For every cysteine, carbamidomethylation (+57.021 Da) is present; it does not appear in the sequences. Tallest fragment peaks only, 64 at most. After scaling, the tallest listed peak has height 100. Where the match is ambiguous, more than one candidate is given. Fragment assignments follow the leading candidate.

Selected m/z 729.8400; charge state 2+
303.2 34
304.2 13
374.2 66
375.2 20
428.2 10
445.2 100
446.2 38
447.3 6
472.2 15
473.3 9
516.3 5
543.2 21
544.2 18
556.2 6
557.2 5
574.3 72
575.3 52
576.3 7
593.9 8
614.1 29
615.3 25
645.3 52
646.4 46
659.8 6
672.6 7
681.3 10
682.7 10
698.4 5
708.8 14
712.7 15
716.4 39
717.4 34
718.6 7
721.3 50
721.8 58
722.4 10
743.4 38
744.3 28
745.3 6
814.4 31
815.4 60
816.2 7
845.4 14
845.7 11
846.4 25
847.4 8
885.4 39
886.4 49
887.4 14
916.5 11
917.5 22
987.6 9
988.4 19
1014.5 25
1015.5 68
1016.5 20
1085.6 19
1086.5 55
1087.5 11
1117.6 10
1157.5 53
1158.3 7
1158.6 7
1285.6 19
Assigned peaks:
y2 303.2
y3 374.2
y4 445.2
y5 574.3
y6 645.3
y7 716.4
y8 845.4
y9 916.5
y10 987.6
b5 472.2
b6 543.2
b8 743.4
b9 814.4
b10 885.4
b11 1014.5
b12 1085.6
y4-NH3 428.2
y5-H2O 556.2
y7-H2O 698.4
prec-NH3^2+ 721.8
y3 isotope 375.2
y4 isotope 446.2
Candidates:
#1 AAEAEAAEAAEAAQR, 0.99
PTMs: none
Monoisotopic mass: 1457.6746 Da
Bonds covered: 9 of 14
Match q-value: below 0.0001
From protein: Uncharacterized protein (AB1Y20_002799, A0AB34JA02)

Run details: Sample: Prymnesium parvum. Conditions of this sample: strain: 12B1; material: lyophilized cell pellet; extract: tryptic peptides (urea/SDS lysate). Digestion protease: trypsin. Instrument = Orbitrap Fusion; fragmentation = CID. The fragment scans are low resolution (about ±0.5 m/z).